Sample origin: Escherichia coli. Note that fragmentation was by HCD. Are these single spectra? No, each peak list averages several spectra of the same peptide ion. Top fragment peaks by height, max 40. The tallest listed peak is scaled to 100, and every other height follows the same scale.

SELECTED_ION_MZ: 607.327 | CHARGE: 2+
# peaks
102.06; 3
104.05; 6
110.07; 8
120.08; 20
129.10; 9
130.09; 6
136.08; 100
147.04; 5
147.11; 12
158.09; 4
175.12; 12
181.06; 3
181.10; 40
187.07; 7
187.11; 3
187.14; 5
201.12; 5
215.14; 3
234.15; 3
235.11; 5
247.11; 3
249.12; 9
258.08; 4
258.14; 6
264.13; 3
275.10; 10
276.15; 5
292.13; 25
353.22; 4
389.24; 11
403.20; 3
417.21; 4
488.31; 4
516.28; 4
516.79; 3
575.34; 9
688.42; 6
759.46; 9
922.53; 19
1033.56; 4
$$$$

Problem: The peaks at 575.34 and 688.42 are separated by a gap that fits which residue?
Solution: A gap of 113.08 fits leucine or isoleucine (L/I), residue mass 113.08.

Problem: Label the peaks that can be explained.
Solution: 147.11 -> y1 +K; 276.15 -> y2 +E; 389.24 -> y3 +L; 488.31 -> y4 +V; 575.34 -> y5 +S; 688.42 -> y6 +L; 759.46 -> y7 +A; 922.53 -> y8 +Y; 292.13 -> b2 +YQ; 129.10 -> y1-H2O; 130.09 -> y1-NH3; 258.14 -> y2-H2O; 1033.56 -> y9-NH3; 516.79 -> y9-H2O²⁺; 275.10 -> b2-NH3; 264.13 -> a2; 187.11 -> internal-SV; 201.12 -> internal-LS; 235.11 -> internal-YA; 102.06 -> immonium E; 136.08 -> immonium Y

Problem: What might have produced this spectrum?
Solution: YQYALSVLEK
Reliability: 99%

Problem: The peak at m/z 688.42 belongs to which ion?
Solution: The ion y6 gives the peak at m/z 688.42; it corresponds to the last 6 residues (LSVLEK), charge 1+.